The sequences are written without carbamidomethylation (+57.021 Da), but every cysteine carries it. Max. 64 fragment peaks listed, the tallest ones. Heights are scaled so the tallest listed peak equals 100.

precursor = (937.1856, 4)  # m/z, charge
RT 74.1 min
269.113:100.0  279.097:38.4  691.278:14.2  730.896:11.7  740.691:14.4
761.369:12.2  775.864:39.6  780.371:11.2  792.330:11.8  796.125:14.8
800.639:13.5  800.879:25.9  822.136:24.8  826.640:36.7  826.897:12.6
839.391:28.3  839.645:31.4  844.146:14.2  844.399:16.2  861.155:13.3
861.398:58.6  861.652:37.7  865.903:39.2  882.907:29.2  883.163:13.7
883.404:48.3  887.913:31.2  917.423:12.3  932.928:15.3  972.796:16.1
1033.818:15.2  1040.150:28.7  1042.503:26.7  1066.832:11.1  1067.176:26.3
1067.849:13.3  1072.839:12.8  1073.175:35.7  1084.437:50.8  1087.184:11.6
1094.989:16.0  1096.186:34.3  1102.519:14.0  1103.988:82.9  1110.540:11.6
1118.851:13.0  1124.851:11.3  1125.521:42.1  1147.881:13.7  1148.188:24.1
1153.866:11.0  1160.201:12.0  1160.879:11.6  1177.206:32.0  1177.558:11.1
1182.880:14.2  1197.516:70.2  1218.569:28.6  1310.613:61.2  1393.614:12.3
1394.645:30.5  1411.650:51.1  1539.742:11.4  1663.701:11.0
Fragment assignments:
* 269.113 = y2
* 279.097 = b2
* 691.278 = b6
* 740.691 = b19³⁺
* 761.369 = b13-H2O²⁺
* 792.330 = b7
* 932.928 = parent-NH3⁴⁺
* 972.796 = b25³⁺
* 1072.839 = b29³⁺
* 1073.175 = b29³⁺ isotope
* 1084.437 = b9
* 1094.989 = y21-H2O²⁺
* 1103.988 = y21²⁺
* 1110.540 = b19²⁺
* 1197.516 = b10
* 1218.569 = y23²⁺
* 1310.613 = b11
* 1411.650 = b12
* 1539.742 = b13
* 1663.701 = y16
Sequence: DYFGAHTYELLTKPGEFIHTNWTGHGGSVSSSSY
Chance of being right: 0.90
Formula: C170H237N43O54; Theoretical neutral mass: 3744.7121 Da; Share of listed intensity explained: 40%; Backbone bonds with an ion: 13 of 33; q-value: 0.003; Protein: 6-phosphogluconate dehydrogenase, decarboxylating (Pgd, Q9DCD0); Neutral mass: 3744.713 Da; Peptide ends: one end was not made by the enzyme; Order taken from the database: D1-Y2, F3-H6, Y8-E9, P14-I18, T20-H25, G26-V29, S33-Y34

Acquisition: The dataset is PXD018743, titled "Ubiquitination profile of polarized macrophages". The biological material was derived from Mus musculus. The sample: material: macrophages; treatment: interleukin-4; extract: K-ε-GG ubiquitin remnant peptide enrichment. The protease used was trypsin. Fragmentation by HCD; spectra measured on Q Exactive.